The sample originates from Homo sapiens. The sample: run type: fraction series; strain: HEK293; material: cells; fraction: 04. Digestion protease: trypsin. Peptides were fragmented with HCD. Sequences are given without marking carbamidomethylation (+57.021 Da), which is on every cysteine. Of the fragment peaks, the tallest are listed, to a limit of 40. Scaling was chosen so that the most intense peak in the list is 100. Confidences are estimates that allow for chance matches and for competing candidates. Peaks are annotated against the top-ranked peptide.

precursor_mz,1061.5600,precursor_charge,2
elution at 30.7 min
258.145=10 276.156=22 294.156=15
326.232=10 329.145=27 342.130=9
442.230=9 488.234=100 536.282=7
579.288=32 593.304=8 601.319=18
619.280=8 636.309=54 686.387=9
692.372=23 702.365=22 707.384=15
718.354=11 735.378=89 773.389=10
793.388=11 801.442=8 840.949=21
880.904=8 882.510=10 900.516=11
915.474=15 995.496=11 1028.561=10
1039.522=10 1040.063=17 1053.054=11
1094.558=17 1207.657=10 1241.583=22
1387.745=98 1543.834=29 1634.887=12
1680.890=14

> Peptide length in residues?
Number of residues: 19.

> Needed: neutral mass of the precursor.
From (m/z − 1.00728) × 2 we get 2121.105 Da.

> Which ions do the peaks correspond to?
mz,ion
258.145,y2-H2O
276.156,y2
294.156,int(HGV)
329.145,b3
342.130,int(PDE)
442.230,b4
488.234,y4
579.288,b5
601.319,y5
636.309,b6
686.387,int(PYVINV)
702.365,y6
707.384,a7
735.378,b7
840.949,y15 2+
915.474,y8
995.496,b9
1028.561,y9
1053.054,prec-NH3 2+
1094.558,b10
1387.745,y12
1543.834,y14
1634.887,b15
1680.890,y15

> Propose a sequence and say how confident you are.
(carb)-GIDIHGVPYVINVTLPDEK
ID confidence: confident

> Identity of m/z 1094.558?
It is b10 at m/z 1094.558: the first 10 residues (GIDIHGVPYV), charge 1+.